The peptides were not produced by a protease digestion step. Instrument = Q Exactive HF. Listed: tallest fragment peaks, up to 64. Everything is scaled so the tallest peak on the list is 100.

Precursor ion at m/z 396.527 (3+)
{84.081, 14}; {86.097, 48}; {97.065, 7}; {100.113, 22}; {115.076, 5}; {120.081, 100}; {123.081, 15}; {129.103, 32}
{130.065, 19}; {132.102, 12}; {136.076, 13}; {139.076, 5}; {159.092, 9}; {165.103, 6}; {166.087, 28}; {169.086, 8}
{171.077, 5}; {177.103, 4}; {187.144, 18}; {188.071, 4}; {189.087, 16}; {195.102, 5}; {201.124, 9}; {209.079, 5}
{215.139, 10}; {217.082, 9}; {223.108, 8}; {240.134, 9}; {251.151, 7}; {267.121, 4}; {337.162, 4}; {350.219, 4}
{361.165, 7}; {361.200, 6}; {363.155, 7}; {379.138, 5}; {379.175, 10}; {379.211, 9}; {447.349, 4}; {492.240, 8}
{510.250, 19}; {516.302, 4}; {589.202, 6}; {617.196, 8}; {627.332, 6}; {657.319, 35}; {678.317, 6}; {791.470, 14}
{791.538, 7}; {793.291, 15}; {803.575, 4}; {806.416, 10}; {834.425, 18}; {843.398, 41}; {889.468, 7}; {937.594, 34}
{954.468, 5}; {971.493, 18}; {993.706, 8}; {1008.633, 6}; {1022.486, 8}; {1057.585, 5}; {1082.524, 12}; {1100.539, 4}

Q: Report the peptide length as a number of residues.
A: The peptide has 9 residues.

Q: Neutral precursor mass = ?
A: 1186.559 Da = 3 × (m/z − 1.00728).

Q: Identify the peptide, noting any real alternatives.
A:
* SEKWFRMGF - 0.99

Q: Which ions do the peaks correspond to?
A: imm F 120.081 | y6 843.398 | y5 657.319 | y1 166.087 | y4 510.250 | y7 971.493 | b6 834.425 | a2 189.087 | imm K-NH3 84.081 | y8-H2O 1082.524 | imm W 159.092 | b2 217.082 | y4-H2O 492.240 | b8 1022.486 | y2 223.108 | y7-NH3 954.468 | y8 1100.539

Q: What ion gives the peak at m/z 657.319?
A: The m/z 657.319 peak is y5, meaning the last 5 residues (FRMGF), charge 1+.

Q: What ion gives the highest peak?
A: For m/z 120.081, the assignment is imm F: the immonium ion of phenylalanine.

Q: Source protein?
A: DNA nucleotidylexotransferase (DNTT, P04053), residues 263 to 271.

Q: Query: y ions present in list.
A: y1, y2, y4, y5, y6, y7 and y8.